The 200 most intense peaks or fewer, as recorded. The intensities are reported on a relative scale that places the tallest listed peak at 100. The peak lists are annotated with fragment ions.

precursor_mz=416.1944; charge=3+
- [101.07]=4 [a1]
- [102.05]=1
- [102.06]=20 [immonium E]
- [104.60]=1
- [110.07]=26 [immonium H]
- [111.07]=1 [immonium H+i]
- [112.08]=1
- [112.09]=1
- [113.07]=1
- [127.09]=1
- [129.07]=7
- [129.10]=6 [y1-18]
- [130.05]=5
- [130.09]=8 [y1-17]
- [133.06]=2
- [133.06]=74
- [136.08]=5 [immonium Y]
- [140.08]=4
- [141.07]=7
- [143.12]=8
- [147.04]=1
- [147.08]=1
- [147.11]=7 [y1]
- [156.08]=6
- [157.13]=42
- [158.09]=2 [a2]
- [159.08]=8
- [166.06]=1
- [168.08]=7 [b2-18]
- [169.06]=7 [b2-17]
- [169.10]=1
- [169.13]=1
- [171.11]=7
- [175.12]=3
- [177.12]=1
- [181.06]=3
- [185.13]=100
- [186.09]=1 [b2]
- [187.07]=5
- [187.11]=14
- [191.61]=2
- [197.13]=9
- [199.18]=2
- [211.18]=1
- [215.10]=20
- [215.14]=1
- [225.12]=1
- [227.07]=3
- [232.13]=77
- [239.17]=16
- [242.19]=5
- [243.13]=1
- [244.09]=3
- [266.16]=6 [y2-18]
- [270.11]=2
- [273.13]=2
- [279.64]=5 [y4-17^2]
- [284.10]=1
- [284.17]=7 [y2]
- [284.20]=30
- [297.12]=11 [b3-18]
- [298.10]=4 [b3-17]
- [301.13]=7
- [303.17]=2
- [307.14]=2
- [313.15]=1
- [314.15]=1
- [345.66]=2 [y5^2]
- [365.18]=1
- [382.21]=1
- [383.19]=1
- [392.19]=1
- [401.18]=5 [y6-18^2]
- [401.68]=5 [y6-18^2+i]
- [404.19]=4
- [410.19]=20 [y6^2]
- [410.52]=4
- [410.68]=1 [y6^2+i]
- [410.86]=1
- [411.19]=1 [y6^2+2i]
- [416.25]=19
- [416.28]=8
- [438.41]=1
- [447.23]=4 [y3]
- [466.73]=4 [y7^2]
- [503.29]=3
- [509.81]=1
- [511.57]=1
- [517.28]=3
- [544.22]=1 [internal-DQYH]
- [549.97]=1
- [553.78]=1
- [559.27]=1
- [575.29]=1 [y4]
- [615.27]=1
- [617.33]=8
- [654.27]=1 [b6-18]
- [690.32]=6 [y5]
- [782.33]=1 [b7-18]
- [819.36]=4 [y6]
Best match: QGEIEDQYHK
Reliability: firm, 99%
Mods: none; Elemental formula: C53H79N15O20; Calculated mass: 1245.5626 Da; Share of listed intensity explained: 25%; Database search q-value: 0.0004; Residues whose order the peaks leave open: Q1-G2

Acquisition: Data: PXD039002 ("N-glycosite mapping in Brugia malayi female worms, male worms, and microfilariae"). Taxon: Brugia malayi. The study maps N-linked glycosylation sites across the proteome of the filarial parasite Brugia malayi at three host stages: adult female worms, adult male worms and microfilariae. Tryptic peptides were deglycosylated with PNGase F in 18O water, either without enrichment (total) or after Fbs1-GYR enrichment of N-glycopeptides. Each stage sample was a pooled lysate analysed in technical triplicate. Conditions of this sample: material: whole worms; time: adult female; treatment: PNGase F deglycosylation in 18O water; extract: total tryptic peptides (no enrichment). Enzymatic digestion was performed using trypsin. The instrument in this experiment was Q Exactive; ions were fragmented by HCD.